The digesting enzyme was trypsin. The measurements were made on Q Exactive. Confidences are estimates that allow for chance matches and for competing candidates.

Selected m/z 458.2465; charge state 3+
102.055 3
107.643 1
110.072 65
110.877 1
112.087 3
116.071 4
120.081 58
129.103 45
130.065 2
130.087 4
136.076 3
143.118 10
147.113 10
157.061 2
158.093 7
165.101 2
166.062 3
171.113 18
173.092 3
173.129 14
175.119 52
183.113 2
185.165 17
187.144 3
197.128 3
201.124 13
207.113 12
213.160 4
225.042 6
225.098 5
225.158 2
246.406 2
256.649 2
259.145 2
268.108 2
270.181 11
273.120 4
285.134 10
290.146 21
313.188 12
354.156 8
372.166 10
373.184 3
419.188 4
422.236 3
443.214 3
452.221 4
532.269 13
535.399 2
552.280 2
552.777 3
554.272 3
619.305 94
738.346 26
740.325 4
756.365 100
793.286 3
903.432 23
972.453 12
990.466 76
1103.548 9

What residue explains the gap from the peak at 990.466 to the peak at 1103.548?
Here the gap is 113.082, a match for leucine or isoleucine (L/I) with its residue mass of 113.084.

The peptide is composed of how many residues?
12 residues long.

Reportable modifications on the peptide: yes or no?
No modifications to list.

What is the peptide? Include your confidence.
LGVISFHSLEDR (almost certain)

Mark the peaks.
175.119 → y1
290.146 → y2
419.188 → y3
532.269 → y4
619.305 → y5
756.365 → y6
903.432 → y7
452.221 → y7++
990.466 → y8
1103.548 → y9
552.280 → y9++
171.113 → b2
270.181 → b3
158.093 → y1-NH3
273.120 → y2-NH3
738.346 → y6-H2O
443.214 → y7-H2O++
972.453 → y8-H2O
143.118 → a2
173.129 → internal IS-CO
183.113 → internal IS-H2O
185.165 → internal VI-CO
201.124 → internal IS
213.160 → internal VI
225.098 → internal HS
285.134 → internal FH
354.156 → internal SFH-H2O
372.166 → internal SFH
102.055 → immonium E
110.072 → immonium H
112.087 → immonium R-NH3
120.081 → immonium F

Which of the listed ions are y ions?
y1, y2, y3, y4, y5, y6, y7, y8 and y9.

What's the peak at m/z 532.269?
m/z 532.269 represents y4, namely the last 4 residues (LEDR), charge 1+.

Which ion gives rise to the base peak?
The ion observed at m/z 756.365 is y6. It represents the last 6 residues (HSLEDR), charge 1+.